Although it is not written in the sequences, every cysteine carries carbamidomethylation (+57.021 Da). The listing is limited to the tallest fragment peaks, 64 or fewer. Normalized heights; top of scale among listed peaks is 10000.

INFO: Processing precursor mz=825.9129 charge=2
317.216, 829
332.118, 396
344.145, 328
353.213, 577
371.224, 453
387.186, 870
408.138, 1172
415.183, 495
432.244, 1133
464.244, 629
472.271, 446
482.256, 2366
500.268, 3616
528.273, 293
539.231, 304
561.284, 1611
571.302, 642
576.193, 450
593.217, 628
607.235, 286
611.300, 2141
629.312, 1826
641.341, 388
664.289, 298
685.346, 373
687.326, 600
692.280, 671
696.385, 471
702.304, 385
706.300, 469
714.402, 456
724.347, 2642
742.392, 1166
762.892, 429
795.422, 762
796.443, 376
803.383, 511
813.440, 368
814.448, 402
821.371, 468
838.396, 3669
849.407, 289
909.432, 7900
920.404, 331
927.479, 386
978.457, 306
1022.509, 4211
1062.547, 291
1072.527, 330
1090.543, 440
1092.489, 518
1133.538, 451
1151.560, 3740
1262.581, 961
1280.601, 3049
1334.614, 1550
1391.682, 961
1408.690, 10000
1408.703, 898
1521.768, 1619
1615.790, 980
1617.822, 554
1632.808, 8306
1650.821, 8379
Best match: EIKEEIANYEDVAK [0.99]
Chemical formula: C72H115N17O27
Matched intensity: 77%
Backbone bonds with an ion: 11 of 13
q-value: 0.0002
Protein: Carboxypeptidase Q (Cpq, Q9WVJ3)
Location: 33-46
Protein's organism: Mus musculus
Precursor neutral mass: 1649.811 Da
Order not shown by the fragments: V12-K14
Fragment matches:
y3	317.216
int. EDV	344.145
b3-H2O	353.213
b3	371.224
int. KEE	387.186
int. YED	408.138
int. EDVA	415.183
y4	432.244
b8(2+)	464.244
b4-H2O	482.256
b4	500.268
y5	561.284
b5-H2O	611.300
b5	629.312
a6	714.402
y6	724.347
b6	742.392
b7-H2O	795.422
b7	813.440
y7-NH3	821.371
y7	838.396
y8	909.432
b8	927.479
y9	1022.509
a9	1062.547
b9-H2O	1072.527
b9	1090.543
y10-H2O	1133.538
y10	1151.560
y11-H2O	1262.581
y11	1280.601
b11	1334.614
y12-NH3	1391.682
y12	1408.690
y13	1521.768
precursor	1650.821

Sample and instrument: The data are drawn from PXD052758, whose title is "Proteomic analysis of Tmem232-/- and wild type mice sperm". Origin (species): Mus musculus. Sample details: material: sperm from caudal epididymis; time: 8 weeks old; multiplexed genotypes: Tmem232 knockout and wild type. The proteins had been digested by trypsin. MS/MS acquired on timsTOF Pro. Where isotope peaks gave a fragment's charge, it was converted to its singly charged m/z.